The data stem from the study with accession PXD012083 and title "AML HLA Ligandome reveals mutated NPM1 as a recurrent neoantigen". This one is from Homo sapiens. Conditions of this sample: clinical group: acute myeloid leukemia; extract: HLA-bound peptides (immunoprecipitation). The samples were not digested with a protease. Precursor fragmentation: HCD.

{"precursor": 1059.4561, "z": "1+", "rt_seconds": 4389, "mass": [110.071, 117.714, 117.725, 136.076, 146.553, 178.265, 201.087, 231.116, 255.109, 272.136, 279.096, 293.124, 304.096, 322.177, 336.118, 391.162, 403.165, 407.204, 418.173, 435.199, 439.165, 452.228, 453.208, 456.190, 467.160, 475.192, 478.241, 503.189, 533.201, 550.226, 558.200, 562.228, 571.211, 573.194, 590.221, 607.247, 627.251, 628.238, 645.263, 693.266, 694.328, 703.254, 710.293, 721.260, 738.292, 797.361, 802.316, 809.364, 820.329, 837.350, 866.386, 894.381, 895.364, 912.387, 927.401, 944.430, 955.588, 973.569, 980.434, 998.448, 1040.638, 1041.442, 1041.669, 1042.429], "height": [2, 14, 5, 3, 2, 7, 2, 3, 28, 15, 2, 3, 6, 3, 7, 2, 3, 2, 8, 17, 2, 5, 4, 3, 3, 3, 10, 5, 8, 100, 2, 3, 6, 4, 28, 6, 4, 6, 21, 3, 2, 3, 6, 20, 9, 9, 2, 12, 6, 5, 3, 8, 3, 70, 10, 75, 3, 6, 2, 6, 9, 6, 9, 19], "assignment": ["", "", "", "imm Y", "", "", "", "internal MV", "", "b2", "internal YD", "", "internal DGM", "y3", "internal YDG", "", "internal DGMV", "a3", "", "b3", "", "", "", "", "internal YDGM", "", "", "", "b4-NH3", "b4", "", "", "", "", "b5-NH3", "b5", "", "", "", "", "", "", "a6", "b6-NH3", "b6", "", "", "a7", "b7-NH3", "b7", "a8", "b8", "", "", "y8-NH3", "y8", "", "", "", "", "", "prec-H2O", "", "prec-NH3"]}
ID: DRYDGMVGF
Confidence: very strong
Next best: none
PTMs: none; Chemical formula: C46H66N12O15S; Theoretical neutral mass: 1058.4491 Da; Share of listed intensity explained: 58%; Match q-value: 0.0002; From protein: Heterogeneous nuclear ribonucleoprotein K (HNRNPK, P61978); Residues: 331-339; Observed mass: 1058.449 Da; Order taken from the database: none